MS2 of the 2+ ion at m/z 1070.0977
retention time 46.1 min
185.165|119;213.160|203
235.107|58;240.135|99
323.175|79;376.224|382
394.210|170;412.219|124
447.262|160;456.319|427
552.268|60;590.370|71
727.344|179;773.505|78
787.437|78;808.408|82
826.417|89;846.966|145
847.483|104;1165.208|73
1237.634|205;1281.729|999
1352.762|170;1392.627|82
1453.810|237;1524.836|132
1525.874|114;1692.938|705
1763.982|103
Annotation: 185.165 a2 | 213.160 b2 | 235.107 YA internal | 240.135 APA internal | 376.224 b3 | 412.219 PAATA internal | 447.262 b4 | 456.319 y4 | 727.344 PFTYAF internal | 787.437 b8 | 846.966 y16 2+ | 1281.729 y11 | 1352.762 y12 | 1453.810 y13 | 1524.836 y14 | 1692.938 y16 | 1763.982 y17
Best candidate: VLYAPAATAPFTYAFVPVIK
Assignment confidence: strong, 90%
Mods: none | Calculated monoisotopic mass: 2138.1816 Da | Precursor mass error: -0.4 ppm | Intensity explained: 78% | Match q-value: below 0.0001 | Taxon: Ferrimicrobium acidiphilum | Observed mass: 2138.181 Da | Order not shown by the fragments: V1-L2, P5-A6, P10-V16, P17-K20

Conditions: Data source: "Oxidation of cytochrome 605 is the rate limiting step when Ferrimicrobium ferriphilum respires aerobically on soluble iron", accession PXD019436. Sample: Ferrimicrobium acidiphilum DSM 19497. Conditions of this sample: strain: DSM 19497; material: cells. Digestion was done with trypsin. Fragmentation: HCD; instrument: Orbitrap Fusion.